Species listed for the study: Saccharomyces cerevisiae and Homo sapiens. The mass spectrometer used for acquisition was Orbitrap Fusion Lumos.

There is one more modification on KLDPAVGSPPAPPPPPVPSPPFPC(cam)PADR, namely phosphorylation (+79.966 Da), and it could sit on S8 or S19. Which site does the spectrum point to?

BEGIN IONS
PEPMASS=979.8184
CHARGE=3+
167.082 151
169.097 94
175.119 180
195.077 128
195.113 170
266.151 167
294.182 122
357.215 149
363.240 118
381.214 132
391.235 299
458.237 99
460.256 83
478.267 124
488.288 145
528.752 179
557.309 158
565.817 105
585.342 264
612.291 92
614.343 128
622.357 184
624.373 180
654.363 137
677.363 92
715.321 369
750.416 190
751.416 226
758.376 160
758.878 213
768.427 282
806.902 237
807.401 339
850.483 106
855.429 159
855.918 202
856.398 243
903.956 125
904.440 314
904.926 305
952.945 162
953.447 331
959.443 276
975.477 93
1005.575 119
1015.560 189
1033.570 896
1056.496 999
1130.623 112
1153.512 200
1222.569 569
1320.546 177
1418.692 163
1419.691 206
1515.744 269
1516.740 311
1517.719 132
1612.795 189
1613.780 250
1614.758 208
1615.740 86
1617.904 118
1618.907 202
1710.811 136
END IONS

Localization to S19 is in line with b8 at 768.427, b11 at 1033.570 and y11 at 1320.546; localization to S8 is not. The site is S19: KLDPAVGSPPAPPPPPVPS(ph)PPFPC(cam)PADR.

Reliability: 0.99
Peaks accounted for: 175.119 = y1, 458.237 = y4, 715.321 = y6, 959.443 = y8, 1056.496 = y9, 528.752 = y9^2, 1320.546 = y11, 952.945 = y17^2, 357.215 = b3, 624.373 = b6, 768.427 = b8, 1033.570 = b11, 1130.623 = b12, 565.817 = b12^2, 614.343 = b13^2, 1617.904 = b17, 1222.569 = y11-H3PO4, 1418.692 = y13-H3PO4, 1515.744 = y14-H3PO4, 758.376 = y14-H3PO4^2, 1612.795 = y15-H3PO4, 806.902 = y15-H3PO4^2, 855.429 = y16-H3PO4^2, 903.956 = y17-H3PO4^2, 750.416 = b8-H2O, 1015.560 = b11-H2O, 1005.575 = a11, 169.097 = int PA, 195.113 = int PP, 266.151 = int PPA, 294.182 = int PPV, 391.235 = int PPPV, 460.256 = int PPAPP, 488.288 = int PPPPV, 557.309 = int PPAPPP, 585.342 = int PPPPPV, 758.878 = y14-H3PO4^2 isotope, 807.401 = y15-H3PO4^2 isotope, 855.918 = y16-H3PO4^2 isotope, 953.447 = y17^2 isotope, 1419.691 = y13-H3PO4 isotope, 1516.740 = y14-H3PO4 isotope, 1517.719 = y14-H3PO4 2nd isotope, 1613.780 = y15-H3PO4 isotope, 1614.758 = y15-H3PO4 2nd isotope, 1615.740 = y15-H3PO4 3rd isotope, 1618.907 = b17 isotope